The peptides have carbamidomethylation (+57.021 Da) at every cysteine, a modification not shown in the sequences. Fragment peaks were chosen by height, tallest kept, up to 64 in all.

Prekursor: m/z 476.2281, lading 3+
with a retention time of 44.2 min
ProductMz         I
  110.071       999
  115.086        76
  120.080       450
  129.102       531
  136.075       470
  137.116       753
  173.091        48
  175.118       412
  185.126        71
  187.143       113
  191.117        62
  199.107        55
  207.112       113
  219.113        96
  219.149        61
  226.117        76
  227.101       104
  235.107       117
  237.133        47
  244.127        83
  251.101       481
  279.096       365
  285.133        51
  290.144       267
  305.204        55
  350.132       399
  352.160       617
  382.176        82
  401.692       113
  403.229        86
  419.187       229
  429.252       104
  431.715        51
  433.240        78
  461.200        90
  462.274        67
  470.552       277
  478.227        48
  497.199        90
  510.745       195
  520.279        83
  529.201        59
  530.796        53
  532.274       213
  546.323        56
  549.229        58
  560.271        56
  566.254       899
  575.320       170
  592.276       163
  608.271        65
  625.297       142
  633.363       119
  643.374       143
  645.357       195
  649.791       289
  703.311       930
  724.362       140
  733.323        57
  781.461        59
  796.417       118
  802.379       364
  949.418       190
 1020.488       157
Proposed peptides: {"KDYAFVHFEDR": "near certain, 99%"}
Molecular formula: C66H91N17O19
Theoretical neutral mass: 1425.6677 Da
Explained intensity: 72%
Protein match: Heterogeneous nuclear ribonucleoprotein R (HNRNPR, O43390)
Protein's organism: Homo sapiens
Order not fixed by the main ion series: none
Ion assignments:
ion	m/z
immonium H	110.071
immonium F	120.080
immonium Y	136.075
y1	175.118
internal-AF-CO	191.117
internal-YA-CO	207.112
internal-AF	219.113
b2-H2O	226.117
b2-NH3	227.101
internal-YA	235.107
internal-VH	237.133
b2	244.127
internal-DY-CO	251.101
internal-DY	279.096
internal-HF	285.133
y2	290.144
internal-DYA	350.132
y5 2+	352.160
internal-YAF	382.176
y6 2+	401.692
y3	419.187
b4-NH3	461.200
p-NH3 3+	470.552
b4	478.227
internal-DYAF	497.199
y8 2+	510.745
internal-HFED	529.201
y4-NH3	549.229
y4	566.254
y9 2+	592.276
b5-NH3	608.271
b5	625.297
y10 2+	649.791
y5	703.311
b6	724.362
y6	802.379
y8	1020.488

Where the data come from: Biological source: Homo sapiens. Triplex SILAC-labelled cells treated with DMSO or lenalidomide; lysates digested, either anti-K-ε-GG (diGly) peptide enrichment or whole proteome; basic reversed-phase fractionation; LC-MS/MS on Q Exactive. Sample conditions: extract: whole proteome; method: triplex SILAC (light/medium/heavy), basic reversed-phase fractionation, Q Exactive; silac mix: light lenalidomide 1 uM, medium lenalidomide 10 uM, heavy DMSO; fraction: 23. Tandem mass spectra were obtained by HCD.